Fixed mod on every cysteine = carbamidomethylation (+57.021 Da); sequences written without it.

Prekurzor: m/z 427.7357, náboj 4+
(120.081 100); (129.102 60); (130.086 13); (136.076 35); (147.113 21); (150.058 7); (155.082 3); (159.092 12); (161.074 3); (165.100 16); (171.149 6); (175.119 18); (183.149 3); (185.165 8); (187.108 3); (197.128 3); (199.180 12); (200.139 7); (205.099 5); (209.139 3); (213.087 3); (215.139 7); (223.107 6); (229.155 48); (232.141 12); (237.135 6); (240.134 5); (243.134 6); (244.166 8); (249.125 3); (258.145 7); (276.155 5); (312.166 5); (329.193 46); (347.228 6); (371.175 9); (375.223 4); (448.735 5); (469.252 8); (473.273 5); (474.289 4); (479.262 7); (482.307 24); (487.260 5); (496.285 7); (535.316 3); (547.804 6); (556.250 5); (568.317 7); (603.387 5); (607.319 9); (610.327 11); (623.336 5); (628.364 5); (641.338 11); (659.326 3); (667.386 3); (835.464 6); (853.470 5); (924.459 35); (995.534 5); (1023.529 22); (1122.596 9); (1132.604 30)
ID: MKLEEGVHVVVGTPGR
Estimated confidence: 90%
Other possibilities: none found
Formula: C74H126N22O22S
Mass error: -0.0 ppm
Matched intensity: 26%
Bonds covered: 7 of 15
Measured neutral mass: 1706.914 Da
Order not shown by the fragments: M1-H8, G12-T13
Interpreted peaks: 175.119 -> y1 | 232.141 -> y2 | 329.193 -> y3 | 165.100 -> y3++ | 487.260 -> y5 | 924.459 -> b8 | 1023.529 -> b9 | 1122.596 -> b10 | 312.166 -> y3-NH3 | 469.252 -> y5-H2O | 568.317 -> y6-H2O | 667.386 -> y7-H2O | 995.534 -> a9 | 240.134 -> int(VGT-H2O) | 258.145 -> int(VGT)

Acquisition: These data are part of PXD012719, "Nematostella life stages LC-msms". The sample is from Nematostella vectensis. enzyme=trypsin. Mass spectrometer: Q Exactive. Note that fragments of known charge are reported as if singly charged.